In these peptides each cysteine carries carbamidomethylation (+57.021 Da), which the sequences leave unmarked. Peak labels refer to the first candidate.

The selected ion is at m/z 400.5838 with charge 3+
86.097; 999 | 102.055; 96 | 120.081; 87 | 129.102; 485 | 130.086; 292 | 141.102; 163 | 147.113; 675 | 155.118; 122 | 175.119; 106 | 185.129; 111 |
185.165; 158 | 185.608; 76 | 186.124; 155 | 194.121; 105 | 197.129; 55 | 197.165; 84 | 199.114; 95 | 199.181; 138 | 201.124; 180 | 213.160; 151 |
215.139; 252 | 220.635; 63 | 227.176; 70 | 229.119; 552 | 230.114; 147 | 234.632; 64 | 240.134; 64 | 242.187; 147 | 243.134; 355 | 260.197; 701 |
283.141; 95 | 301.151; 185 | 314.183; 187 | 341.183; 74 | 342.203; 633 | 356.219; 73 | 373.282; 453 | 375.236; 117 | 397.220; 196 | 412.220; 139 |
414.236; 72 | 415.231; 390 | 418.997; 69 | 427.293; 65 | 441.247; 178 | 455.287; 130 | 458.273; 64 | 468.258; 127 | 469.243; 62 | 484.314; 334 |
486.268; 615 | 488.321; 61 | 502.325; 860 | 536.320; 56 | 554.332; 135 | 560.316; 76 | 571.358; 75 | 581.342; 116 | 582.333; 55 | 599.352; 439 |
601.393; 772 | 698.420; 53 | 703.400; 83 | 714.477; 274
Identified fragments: y1 at 147.11, y2 at 260.20, y3 at 373.28, y4 at 502.33, b2 at 229.12, b3 at 342.20, y1-H2O at 129.10, y1-NH3 at 130.09, y2-H2O at 242.19, y4-H2O at 484.31, a2 at 201.12, int. LL-CO at 199.18, int. EI-CO at 215.14, int. LL at 227.18, int. EI at 243.13, int. EIL at 356.22, imm L/I at 86.10, imm E at 102.06
Rank 1: DLLKLNEILK selected as M+1 (70%); alternatively DLLKLN(+0.98)EILK (20%)
Precursor neutral mass: 1198.730 Da (M+1 peak)

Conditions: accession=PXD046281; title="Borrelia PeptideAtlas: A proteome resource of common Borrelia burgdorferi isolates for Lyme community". The sample derives from Borreliella burgdorferi.